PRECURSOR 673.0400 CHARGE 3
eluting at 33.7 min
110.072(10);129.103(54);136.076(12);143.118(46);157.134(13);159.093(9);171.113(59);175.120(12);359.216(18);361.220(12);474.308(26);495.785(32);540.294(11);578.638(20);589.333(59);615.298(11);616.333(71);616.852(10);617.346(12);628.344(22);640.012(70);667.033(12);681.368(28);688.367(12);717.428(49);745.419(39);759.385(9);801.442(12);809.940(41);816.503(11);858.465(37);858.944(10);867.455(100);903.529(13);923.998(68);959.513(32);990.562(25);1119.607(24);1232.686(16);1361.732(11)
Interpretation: VAIDEKEIESSVKDIVSR (99%)
PTMs: none; Calculated mass: 2016.0739 Da; Explained intensity: 80%; Bonds covered: 16 of 17; Source protein: Uncharacterized protein (DVU_0851, Q72DS8)
Fragment matches: 143.118 -> a2, 171.113 -> b2, 175.120 -> y1, 359.216 -> y6^2+, 361.220 -> y3, 474.308 -> y4, 495.785 -> y9^2+, 578.638 -> y15^3+, 589.333 -> y5, 616.333 -> y16^3+, 616.852 -> y11^2+, 640.012 -> y17^3+, 667.033 -> precursor-H2O^3+, 681.368 -> y12^2+, 717.428 -> y6, 745.419 -> y13^2+, 809.940 -> y14^2+, 816.503 -> y7, 858.944 -> y15-NH3^2+, 867.455 -> y15^2+, 903.529 -> y8, 923.998 -> y16^2+, 959.513 -> y17^2+, 990.562 -> y9, 1119.607 -> y10, 1232.686 -> y11, 1361.732 -> y12

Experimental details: Species listed for the study: Nitratidesulfovibrio vulgaris str. Hildenborough and Methanococcus maripaludis S2. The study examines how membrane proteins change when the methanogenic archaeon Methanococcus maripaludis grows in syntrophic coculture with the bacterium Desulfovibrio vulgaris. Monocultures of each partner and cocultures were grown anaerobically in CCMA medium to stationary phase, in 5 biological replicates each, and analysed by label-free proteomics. Sample details: material: whole cells; medium: CCMA medium, anaerobic, 37 °C; time: stationary phase. Digestion: trypsin. Fragmentation: HCD; instrument: Orbitrap Exploris 480.